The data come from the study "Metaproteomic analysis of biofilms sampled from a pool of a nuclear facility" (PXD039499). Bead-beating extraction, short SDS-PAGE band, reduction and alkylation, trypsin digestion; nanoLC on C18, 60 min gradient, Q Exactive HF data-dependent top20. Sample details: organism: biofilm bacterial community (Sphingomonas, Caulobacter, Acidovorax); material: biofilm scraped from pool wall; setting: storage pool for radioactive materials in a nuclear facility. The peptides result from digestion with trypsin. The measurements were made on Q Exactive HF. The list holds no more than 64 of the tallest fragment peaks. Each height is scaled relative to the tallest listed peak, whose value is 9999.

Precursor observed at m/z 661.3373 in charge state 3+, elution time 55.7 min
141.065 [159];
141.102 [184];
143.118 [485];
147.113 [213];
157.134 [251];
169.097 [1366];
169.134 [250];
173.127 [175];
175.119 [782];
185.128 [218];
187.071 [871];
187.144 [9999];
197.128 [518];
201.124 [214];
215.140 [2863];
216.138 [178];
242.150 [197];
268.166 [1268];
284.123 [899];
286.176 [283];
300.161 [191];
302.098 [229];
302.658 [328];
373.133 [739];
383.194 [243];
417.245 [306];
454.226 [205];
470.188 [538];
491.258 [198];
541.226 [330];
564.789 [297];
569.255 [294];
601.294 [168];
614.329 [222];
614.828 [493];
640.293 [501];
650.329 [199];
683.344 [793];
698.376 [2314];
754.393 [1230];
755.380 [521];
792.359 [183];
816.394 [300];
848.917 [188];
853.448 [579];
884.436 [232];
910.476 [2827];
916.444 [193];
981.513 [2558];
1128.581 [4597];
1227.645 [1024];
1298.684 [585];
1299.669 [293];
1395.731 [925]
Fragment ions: 175.12 y1 +R; 417.25 y3 +LE; 683.34 y5 +HE; 754.39 y6 +A; 853.45 y7 +V; 910.48 y8 +G; 981.51 y9 +A; 491.26 y9++; 1128.58 y10 +F; 564.79 y10++; 1227.65 y11 +V; 614.33 y11++; 1298.68 y12 +A; 1395.73 y13 +P; 698.38 y13++; 848.92 y16++ +DAD; 884.44 y17++ +A; 215.14 b2 +TL; 286.18 b3 +A; 1299.67 b14; 197.13 b2-H2O; 268.17 b3-H2O; 383.19 b4-H2O; 454.23 b5-H2O; 569.26 b6-H2O; 187.14 a2; 141.10 int. PA-CO; 157.13 int. LA-CO; 169.10 int. PA; 185.13 int. LA; 187.07 int. AD; 284.12 int. ADP; 302.10 int. DAD; 373.13 int. ADAD
What it could be: {"TLADADPAVFAGVAHELER": "secure"}
Modified residues: none
Molecular formula: C87H136N24O29
Monoisotopic mass: 1980.9905 Da
Precursor mass error: -0.2 ppm
Intensity explained: 87%
Bonds covered: 13 of 18
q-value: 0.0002
Observed mass: 1980.990 Da